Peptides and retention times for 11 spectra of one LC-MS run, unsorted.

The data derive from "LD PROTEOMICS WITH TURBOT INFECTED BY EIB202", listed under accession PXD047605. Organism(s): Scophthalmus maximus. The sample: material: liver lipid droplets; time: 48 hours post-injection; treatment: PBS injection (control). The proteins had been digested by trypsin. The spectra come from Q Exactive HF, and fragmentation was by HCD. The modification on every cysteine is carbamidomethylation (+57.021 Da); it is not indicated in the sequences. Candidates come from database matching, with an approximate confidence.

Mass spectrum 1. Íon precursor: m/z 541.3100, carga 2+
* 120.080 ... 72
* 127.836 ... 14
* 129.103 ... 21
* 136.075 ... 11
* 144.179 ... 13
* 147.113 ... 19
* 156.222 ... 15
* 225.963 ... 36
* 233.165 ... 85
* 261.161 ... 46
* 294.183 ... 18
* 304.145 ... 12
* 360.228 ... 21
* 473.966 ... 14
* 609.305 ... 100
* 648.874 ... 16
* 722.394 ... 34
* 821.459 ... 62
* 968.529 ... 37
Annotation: [(120.080, "Imm-F"), (129.103, "y1-H2O"), (147.113, "y1"), (233.165, "a2"), (261.161, "b2"), (294.183, "y2"), (360.228, "b3"), (609.305, "y5"), (722.394, "y6"), (821.459, "y7"), (968.529, "y8")]
Matches:
1) IFVIPSMFK, probability 99%
RT (min): 68.3

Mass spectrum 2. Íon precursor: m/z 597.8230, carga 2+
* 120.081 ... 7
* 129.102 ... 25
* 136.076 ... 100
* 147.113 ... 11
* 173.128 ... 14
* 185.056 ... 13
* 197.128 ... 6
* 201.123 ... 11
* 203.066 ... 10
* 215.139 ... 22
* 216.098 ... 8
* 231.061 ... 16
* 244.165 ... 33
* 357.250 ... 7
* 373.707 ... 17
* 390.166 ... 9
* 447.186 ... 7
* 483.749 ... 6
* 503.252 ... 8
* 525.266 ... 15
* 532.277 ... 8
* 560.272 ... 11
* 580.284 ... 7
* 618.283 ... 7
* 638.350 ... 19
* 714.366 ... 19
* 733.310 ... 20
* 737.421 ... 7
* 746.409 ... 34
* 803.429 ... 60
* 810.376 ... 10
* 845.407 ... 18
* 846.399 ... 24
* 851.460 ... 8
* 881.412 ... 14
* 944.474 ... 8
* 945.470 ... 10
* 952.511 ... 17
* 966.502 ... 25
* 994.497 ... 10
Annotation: [(129.102, "y1-H2O"), (136.076, "Imm-Y"), (147.113, "y1"), (215.139, "a2"), (525.266, "y4"), (638.350, "y5"), (737.421, "y6"), (851.460, "y7"), (952.511, "y8")]
Matches:
1) EITNVISQYK, probability 99%
Apparently also in the isolation window: KIEDEVMVLDDQNNK, charge 3, m/z 597.29; its peaks: y5 618.283, b6 714.366, y6 733.310, b7 845.407, y7 846.399, b8 944.474
RT (min): 29.0

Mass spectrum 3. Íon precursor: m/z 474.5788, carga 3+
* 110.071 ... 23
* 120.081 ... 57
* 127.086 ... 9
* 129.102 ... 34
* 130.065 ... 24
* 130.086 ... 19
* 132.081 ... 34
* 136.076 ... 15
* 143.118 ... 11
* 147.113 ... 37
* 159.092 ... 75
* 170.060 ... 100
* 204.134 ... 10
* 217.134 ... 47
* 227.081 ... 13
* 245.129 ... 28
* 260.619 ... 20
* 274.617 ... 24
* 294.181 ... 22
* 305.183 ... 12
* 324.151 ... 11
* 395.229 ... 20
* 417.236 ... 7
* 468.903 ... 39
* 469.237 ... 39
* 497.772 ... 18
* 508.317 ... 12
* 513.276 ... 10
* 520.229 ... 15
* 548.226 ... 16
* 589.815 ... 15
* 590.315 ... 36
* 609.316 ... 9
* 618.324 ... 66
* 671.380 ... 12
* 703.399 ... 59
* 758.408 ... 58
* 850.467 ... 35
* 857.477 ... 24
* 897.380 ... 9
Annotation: [(110.071, "Imm-H"), (120.081, "Imm-F"), (129.102, "y1-H2O"), (130.086, "y1-NH3"), (136.076, "Imm-Y"), (147.113, "y1"), (159.092, "Imm-W"), (294.181, "y2"), (395.229, "y3"), (468.903, "p-NH3^3"), (469.237, "p-NH3^3 isotope"), (497.772, "y8^2"), (508.317, "y4"), (589.815, "y10^2"), (609.316, "y11-H2O^2"), (618.324, "y11^2"), (671.380, "y5"), (758.408, "y6"), (857.477, "y7")]
Matches:
1) WGPSHVSYLTFK, probability 99%
RT (min): 38.7

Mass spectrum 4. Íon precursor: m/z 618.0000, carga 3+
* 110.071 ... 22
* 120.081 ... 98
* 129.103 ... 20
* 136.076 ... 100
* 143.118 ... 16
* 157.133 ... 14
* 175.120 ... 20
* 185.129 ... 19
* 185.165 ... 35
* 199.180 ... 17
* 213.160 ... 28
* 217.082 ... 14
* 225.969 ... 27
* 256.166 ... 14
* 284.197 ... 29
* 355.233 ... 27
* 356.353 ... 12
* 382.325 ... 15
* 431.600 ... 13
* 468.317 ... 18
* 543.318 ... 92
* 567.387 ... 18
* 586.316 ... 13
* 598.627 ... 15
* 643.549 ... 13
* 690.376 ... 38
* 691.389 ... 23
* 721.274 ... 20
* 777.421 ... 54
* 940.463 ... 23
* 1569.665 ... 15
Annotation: [(120.081, "Imm-F"), (129.103, "y1-H2O"), (136.076, "Imm-Y"), (157.133, "LA-CO internal"), (185.129, "LA internal"), (185.165, "a2"), (213.160, "b2"), (217.082, "TD internal"), (256.166, "AIA internal"), (284.197, "b3"), (355.233, "AIAV internal"), (468.317, "b5"), (543.318, "y5"), (567.387, "b6"), (690.376, "y6"), (777.421, "y7"), (940.463, "y8")]
Matches:
1) VLAIAVETDYSFPLADK, probability 90%
RT (min): 69.1

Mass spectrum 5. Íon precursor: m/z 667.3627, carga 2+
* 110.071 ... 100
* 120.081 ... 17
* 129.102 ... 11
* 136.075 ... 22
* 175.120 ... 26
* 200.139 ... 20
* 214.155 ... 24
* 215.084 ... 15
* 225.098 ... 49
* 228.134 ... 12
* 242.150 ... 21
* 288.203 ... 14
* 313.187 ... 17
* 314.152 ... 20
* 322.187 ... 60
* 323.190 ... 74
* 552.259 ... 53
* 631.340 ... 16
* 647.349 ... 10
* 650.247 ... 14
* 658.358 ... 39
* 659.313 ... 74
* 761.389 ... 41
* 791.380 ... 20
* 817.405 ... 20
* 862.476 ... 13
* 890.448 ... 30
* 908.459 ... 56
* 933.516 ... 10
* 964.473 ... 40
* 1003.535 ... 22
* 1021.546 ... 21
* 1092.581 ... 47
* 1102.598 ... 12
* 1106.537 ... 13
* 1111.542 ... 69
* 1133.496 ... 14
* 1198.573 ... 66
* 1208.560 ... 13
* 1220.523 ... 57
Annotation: [(120.081, "Imm-F"), (175.120, "y1"), (214.155, "a2"), (242.150, "b2"), (313.187, "b3"), (647.349, "y6"), (658.358, "p-H2O^2"), (761.389, "y7"), (890.448, "y8-H2O"), (908.459, "y8"), (1003.535, "y9-H2O"), (1021.546, "y9"), (1092.581, "y10")]
Matches:
1) QLALFNTNSAVR, probability 99%
Apparently also in the isolation window: HSFFADVDELR, charge 2, m/z 668.32; its peaks: b2 225.098, y2 288.203, y5 631.340, y7 817.405, y8 964.473, y9 1111.542, y10 1198.573
RT (min): 40.8

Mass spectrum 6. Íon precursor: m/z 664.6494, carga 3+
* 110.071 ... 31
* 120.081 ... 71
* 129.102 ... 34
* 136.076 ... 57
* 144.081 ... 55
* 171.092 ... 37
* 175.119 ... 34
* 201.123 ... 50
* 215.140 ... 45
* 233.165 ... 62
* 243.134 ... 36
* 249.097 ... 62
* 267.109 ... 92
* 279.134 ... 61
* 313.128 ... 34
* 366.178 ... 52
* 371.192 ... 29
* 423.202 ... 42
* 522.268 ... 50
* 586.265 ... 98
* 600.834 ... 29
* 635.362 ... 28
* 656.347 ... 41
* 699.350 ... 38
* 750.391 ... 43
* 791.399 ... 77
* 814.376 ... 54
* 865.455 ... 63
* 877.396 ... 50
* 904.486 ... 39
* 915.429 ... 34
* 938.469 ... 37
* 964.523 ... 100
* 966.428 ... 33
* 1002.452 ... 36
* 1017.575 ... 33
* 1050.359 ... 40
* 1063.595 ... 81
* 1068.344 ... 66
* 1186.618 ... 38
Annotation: [(120.081, "Imm-F"), (136.076, "Imm-Y"), (175.119, "y1"), (215.140, "a2"), (243.134, "b2"), (371.192, "b3"), (423.202, "y3"), (522.268, "y4-CH4SO"), (586.265, "y4"), (699.350, "y5"), (814.376, "y6"), (877.396, "b7"), (915.429, "y7"), (1002.452, "y8")]
Matches:
1) LEQFTEELSTDIYTM[Oxidation]R, probability 99%
RT (min): 51.6

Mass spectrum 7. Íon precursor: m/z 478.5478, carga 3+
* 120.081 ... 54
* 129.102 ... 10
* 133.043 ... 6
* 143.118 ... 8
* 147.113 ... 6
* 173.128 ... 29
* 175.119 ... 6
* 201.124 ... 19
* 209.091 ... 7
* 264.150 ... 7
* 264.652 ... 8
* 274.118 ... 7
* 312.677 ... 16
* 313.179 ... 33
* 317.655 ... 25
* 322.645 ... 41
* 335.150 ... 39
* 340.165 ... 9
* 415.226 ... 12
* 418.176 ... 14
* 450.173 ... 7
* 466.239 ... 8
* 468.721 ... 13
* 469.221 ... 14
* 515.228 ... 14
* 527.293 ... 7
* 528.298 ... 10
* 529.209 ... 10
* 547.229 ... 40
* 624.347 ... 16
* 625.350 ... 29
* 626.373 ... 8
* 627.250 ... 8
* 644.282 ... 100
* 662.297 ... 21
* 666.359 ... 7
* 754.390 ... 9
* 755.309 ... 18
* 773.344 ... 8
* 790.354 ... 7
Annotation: [(120.081, "Imm-F"), (133.043, "a1"), (175.119, "y1"), (274.118, "y4^2"), (322.645, "y5^2"), (335.150, "y2"), (418.176, "b3"), (450.173, "y3"), (515.228, "b4"), (547.229, "y4"), (627.250, "y5-NH3"), (644.282, "y5"), (662.297, "b5"), (755.309, "y6-NH3"), (790.354, "b6")]
Matches:
1) CKEPFQPPDCR, probability 99%
RT (min): 11.9

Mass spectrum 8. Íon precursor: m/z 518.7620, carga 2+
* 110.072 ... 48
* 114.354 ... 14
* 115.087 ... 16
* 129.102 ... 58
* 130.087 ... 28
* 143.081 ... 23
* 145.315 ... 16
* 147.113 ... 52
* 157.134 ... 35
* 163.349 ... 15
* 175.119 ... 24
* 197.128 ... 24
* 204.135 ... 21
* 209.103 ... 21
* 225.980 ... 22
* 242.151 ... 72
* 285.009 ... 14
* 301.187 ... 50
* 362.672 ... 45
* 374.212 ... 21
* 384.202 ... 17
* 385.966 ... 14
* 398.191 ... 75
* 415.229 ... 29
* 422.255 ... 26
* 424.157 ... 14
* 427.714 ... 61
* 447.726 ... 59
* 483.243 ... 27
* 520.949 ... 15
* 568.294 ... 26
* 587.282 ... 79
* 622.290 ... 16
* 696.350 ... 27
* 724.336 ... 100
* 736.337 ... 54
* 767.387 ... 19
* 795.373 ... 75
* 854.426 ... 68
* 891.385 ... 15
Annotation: [(110.072, "Imm-H"), (115.087, "a2"), (129.102, "y1-H2O"), (130.087, "y1-NH3"), (143.081, "b2"), (147.113, "y1"), (204.135, "y2"), (209.103, "AH internal"), (242.151, "b3"), (301.187, "y3"), (362.672, "y7^2"), (398.191, "y8^2"), (415.229, "y4"), (424.157, "HGDN internal"), (447.726, "y9^2"), (483.243, "y10^2"), (587.282, "y6"), (622.290, "b7"), (724.336, "y7"), (736.337, "b8"), (795.373, "y8")]
Matches:
1) AAVAHGDNPGK, probability 99%
RT (min): 2.5

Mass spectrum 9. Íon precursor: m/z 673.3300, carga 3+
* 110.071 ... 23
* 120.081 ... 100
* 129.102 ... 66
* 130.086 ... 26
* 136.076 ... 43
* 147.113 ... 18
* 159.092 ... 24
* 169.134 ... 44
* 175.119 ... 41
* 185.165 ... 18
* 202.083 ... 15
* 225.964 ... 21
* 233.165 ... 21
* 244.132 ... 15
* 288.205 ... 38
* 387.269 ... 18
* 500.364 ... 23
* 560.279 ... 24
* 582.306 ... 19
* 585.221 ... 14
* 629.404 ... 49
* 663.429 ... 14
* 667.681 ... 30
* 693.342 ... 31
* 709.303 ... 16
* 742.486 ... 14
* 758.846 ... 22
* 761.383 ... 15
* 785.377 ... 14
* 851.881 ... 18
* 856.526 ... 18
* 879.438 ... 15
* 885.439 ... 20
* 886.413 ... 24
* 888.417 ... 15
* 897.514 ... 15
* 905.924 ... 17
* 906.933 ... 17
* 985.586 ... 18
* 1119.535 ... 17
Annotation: [(120.081, "Imm-F"), (175.119, "y1"), (244.132, "b2"), (387.269, "y3"), (500.364, "y4"), (629.404, "y5"), (742.486, "y6"), (856.526, "y7"), (879.438, "y15-NH3^2"), (886.413, "b8"), (985.586, "y8")]
Matches:
1) KDPEGPFDM[Oxidation]ENLELLVR, probability 90%
RT (min): 56.4

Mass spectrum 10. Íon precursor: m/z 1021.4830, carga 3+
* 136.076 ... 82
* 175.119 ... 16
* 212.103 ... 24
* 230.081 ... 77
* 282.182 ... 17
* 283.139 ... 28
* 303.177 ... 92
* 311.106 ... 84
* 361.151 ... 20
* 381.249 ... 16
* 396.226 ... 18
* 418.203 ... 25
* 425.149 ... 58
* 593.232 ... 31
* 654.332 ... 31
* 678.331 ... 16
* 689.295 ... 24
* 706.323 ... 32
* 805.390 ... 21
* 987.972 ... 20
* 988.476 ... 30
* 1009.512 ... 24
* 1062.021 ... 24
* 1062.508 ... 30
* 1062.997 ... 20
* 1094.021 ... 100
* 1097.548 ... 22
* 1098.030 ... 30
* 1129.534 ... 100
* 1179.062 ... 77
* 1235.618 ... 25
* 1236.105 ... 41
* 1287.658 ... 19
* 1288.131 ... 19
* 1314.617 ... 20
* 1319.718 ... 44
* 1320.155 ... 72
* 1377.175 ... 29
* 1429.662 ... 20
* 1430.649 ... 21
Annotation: [(136.076, "Imm-Y"), (175.119, "y1"), (212.103, "NP internal"), (282.182, "PAI internal"), (283.139, "NPA internal"), (303.177, "y2"), (311.106, "b2"), (361.151, "b3-CH4SO"), (381.249, "PAIV internal"), (396.226, "NPAI internal"), (418.203, "y3"), (425.149, "b3"), (593.232, "b5"), (654.332, "y5"), (678.331, "a6"), (689.295, "b6-NH3"), (706.323, "b6"), (805.390, "b7"), (987.972, "y18^2"), (988.476, "y18^2 isotope"), (1009.512, "y9"), (1094.021, "y20^2"), (1129.534, "y21^2"), (1179.062, "y22^2"), (1235.618, "y23^2"), (1314.617, "y12"), (1429.662, "y13")]
Matches:
1) YM[Oxidation]NPAIVAPDGFDIIDM[Oxidation]SAGGQLHVDQR, probability 99%
RT (min): 63.2

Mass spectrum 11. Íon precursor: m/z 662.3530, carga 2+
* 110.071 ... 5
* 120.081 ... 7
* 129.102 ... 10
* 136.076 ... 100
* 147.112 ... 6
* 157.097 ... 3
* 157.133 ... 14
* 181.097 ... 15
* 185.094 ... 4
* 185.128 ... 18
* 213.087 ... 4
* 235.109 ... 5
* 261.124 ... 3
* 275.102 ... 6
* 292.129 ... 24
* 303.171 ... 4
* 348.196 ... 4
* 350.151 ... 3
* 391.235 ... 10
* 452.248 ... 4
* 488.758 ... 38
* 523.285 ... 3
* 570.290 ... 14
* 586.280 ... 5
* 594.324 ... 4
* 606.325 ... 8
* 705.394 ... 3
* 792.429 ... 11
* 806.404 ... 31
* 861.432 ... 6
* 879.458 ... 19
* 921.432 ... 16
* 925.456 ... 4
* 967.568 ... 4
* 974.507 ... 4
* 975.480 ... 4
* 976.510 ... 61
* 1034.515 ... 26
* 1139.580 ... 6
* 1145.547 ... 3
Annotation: [(120.081, "Imm-F"), (129.102, "y1-H2O"), (136.076, "Imm-Y"), (147.112, "y1"), (157.097, "PS-CO internal"), (157.133, "a2"), (185.094, "PS internal"), (185.128, "b2"), (261.124, "YP internal"), (348.196, "b3"), (391.235, "y3"), (488.758, "y9^2"), (570.290, "y10^2"), (586.280, "PSSVSQ internal"), (606.325, "y5"), (705.394, "y6"), (792.429, "y7"), (879.458, "y8"), (976.510, "y9"), (1139.580, "y10")]
Matches:
1) ALYPSSVSQPFK, probability 99%
Apparently also in the isolation window: YQIDPDAAFSAK, charge 2, m/z 663.32; its peaks: b2 292.129, y4 452.248, y5 523.285, y6 594.324, y8 806.404, y9 921.432, y10 1034.515
RT (min): 35.4